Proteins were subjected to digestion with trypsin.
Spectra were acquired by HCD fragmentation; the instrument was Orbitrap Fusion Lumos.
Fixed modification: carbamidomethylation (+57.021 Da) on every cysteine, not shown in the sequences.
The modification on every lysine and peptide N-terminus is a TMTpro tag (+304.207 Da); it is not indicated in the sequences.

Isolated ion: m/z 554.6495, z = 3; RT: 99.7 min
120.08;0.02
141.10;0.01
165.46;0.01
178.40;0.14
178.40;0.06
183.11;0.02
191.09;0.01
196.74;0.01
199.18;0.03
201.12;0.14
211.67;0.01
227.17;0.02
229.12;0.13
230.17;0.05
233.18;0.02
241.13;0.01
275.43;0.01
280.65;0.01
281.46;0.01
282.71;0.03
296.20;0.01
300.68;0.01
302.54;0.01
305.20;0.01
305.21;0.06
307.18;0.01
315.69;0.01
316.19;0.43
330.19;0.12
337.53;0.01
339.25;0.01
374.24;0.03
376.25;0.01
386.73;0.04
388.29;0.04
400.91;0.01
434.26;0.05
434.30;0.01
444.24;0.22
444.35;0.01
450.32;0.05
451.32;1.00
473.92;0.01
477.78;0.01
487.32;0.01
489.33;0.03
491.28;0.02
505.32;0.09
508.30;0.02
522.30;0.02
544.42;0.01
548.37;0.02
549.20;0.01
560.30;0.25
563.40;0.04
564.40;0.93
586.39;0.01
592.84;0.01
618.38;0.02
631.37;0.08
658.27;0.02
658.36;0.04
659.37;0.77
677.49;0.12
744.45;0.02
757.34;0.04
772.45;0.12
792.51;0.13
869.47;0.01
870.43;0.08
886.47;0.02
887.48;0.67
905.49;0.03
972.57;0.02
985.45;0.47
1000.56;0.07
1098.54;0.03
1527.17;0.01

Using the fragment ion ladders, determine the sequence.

From precursor m/z 554.6495 and charge 3+, the neutral mass comes to 1660.927 Da.

y ladder from the C-terminus, baseline water + proton = 19.018:
y1 451.32: +432.30 = K(+304.21)
y2 564.40: +113.08 = L/I
y3 677.49: +113.09 = L/I
y4 792.51: +115.02 = D
Whole peptide (MH+) minus the last y ion: 869.42 = a gap (residues unknown)

In the b series, reading runs from the N-terminus and begins at a proton (1.007):
b1 434.26: +433.25 = E with the terminal +304.21
b2 491.28: +57.02 = G
b3 658.27: +166.99 = S(+79.97)
b4 757.34: +99.07 = V
b5 870.43: +113.09 = L/I
b6 985.45: +115.02 = D
b7 1098.54: +113.09 = L/I
Last b ion to whole peptide (MH+, less water): 545.38 = a gap, perhaps K(+304.21) + L/I

Assigned peptide EGS[Phospho]VLDILK, theoretical mass 1660.930 Da. The masses do not tell L from I, so that choice is not read from the ladders.

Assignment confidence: 0.99
Peak assignments:
451.32: y1
564.40: y2
282.71: y2²⁺
677.49: y3
339.25: y3²⁺
792.51: y4
434.26: b1
491.28: b2
658.27: b3
757.34: b4
870.43: b5
985.45: b6
1098.54: b7
560.30: b3-H3PO4
659.37: b4-H3PO4
772.45: b5-H3PO4
887.48: b6-H3PO4
1000.56: b7-H3PO4
199.18: internal IL-CO
201.12: internal LD-CO
227.17: internal IL
229.12: internal LD
305.21: tag ion